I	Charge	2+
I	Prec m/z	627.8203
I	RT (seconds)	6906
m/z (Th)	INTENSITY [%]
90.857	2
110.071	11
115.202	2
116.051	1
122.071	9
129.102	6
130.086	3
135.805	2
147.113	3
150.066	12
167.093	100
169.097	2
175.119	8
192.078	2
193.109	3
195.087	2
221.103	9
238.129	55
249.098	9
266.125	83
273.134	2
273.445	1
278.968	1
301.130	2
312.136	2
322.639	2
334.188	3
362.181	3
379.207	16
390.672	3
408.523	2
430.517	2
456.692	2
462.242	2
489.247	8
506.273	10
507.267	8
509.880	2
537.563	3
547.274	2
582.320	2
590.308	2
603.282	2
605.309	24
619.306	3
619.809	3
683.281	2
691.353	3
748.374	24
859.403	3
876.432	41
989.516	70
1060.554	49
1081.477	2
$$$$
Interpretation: H(cam)AIQGANPAYR
Conf.: uncertain, 55%
Other candidates: (cam)-HAIQGANPAYR, outside chance, 30%
Measured neutral mass: 1253.626 Da
Matched peaks, taking the likeliest candidate:
110.071: imm. H
167.093: a1
169.097: int. PA
175.119: y1
238.129: a2
266.125: b2
379.207: b3
506.273: y4
507.267: b4
619.306: prec-NH3++
619.809: prec-NH3++ 13C
691.353: y6
748.374: y7
859.403: y8-NH3
876.432: y8
989.516: y9
1060.554: y10

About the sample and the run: The sample: organism: Helicobacter pylori. The digestion used trypsin.